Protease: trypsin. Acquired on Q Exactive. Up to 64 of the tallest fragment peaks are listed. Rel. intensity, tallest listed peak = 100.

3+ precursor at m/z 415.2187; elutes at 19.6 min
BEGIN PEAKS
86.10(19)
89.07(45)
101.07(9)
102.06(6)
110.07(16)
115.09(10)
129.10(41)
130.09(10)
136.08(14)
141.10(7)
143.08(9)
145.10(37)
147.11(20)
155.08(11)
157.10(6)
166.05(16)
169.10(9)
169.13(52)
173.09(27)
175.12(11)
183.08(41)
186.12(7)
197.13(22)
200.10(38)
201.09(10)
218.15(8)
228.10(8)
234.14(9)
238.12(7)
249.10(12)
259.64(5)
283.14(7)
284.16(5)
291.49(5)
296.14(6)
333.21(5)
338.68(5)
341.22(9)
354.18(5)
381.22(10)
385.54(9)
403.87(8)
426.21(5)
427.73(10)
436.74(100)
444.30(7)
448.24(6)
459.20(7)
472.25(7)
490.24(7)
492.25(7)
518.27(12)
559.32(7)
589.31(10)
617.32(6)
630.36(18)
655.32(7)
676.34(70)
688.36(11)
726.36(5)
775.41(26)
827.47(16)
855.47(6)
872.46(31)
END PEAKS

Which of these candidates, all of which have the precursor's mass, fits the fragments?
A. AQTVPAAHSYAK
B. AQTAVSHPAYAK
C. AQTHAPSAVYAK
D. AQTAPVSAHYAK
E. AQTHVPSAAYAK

Candidate D. The counts of b and y ions that match are 7 for A, 7 for B, 5 for C, 13 for D and 5 for E.

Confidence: very high
Peak identities: 147.11 -> y(1)+, 218.15 -> y(2)+, 381.22 -> y(3)+, 518.27 -> y(4)+, 259.64 -> y(4)++, 589.31 -> y(5)+, 676.34 -> y(6)+, 338.68 -> y(6)++, 775.41 -> y(7)+, 872.46 -> y(8)+, 436.74 -> y(8)++, 472.25 -> y(9)++, 200.10 -> b(2)+, 129.10 -> y(1)-H2O+, 130.09 -> y(1)-NH3+, 427.73 -> y(8)-H2O++, 183.08 -> b(2)-NH3+, 283.14 -> b(3)-H2O+, 354.18 -> b(4)-H2O+, 141.10 -> internal-AP-CO, 145.10 -> internal-TA-CO, 155.08 -> internal-TA-H2O, 169.10 -> internal-AP, 169.13 -> internal-PV-CO, 173.09 -> internal-TA, 197.13 -> internal-PV, 284.16 -> internal-PVS, 296.14 -> internal-SAH, 459.20 -> internal-SAHY, 655.32 -> internal-PVSAHY, 101.07 -> imm(Q), 110.07 -> imm(H), 136.08 -> imm(Y)